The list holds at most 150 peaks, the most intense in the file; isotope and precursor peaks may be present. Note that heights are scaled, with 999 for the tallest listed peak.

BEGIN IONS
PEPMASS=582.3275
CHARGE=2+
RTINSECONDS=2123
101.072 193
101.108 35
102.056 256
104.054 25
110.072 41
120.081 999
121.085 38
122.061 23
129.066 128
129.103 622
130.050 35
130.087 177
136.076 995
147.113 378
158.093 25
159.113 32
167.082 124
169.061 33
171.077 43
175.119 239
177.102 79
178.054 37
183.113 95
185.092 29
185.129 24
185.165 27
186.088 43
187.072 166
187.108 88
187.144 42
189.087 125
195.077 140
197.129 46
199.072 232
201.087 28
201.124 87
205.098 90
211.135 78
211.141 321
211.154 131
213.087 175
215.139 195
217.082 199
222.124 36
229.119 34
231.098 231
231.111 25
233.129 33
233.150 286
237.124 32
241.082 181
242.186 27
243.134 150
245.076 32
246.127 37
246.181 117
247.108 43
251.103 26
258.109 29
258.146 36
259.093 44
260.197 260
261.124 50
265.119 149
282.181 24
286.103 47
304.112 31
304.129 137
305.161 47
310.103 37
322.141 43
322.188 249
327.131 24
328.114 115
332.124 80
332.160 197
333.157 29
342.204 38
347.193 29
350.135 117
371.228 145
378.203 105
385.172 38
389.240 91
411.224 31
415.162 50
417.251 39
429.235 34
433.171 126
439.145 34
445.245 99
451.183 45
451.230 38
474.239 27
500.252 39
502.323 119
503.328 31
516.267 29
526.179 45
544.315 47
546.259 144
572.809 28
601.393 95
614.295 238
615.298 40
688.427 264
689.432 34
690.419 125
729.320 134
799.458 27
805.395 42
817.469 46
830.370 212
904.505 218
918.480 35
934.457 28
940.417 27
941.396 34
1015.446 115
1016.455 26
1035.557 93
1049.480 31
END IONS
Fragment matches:
- y1 +K, 147.113
- y2 +V, 246.181
- y6, 690.419
- y9 +MDV, 1035.557
- b4, 474.239
- b7 +PYA, 805.395
- b8 +I, 918.480
- y1-H2O, 129.103
- y1-NH3, 130.087
- b8-NH3^2, 451.230
- a1, 101.108
- Imm-M, 104.054
- Imm-Y, 136.076
Best candidate: KMDVPYAIVK - 98%
Modifications: none; Elemental formula: C54H90N12O14S; Error: -1.3 ppm; Intensity explained: 20%; Backbone bonds with an ion: 5 of 9; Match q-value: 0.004; Precursor neutral mass: 1162.640 Da; Residues whose order the peaks leave open: M2-V4, P5-A7
Looks chimeric with: FGQTDYEFR/2 at m/z 581.76, with y1 175.119, b2 205.098, y2 322.188, b3 333.157, y4 614.295, y5 729.320, y6 830.370, y8 1015.446

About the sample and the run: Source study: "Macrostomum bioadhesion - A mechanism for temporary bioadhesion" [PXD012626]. The sample under study is from Macrostomum lignano. Experimental condition: strain: DV1; material: tail tissue; extract: deglycosylated. The proteins underwent trypsin digestion. MS instrument: Q Exactive | fragmentation: HCD.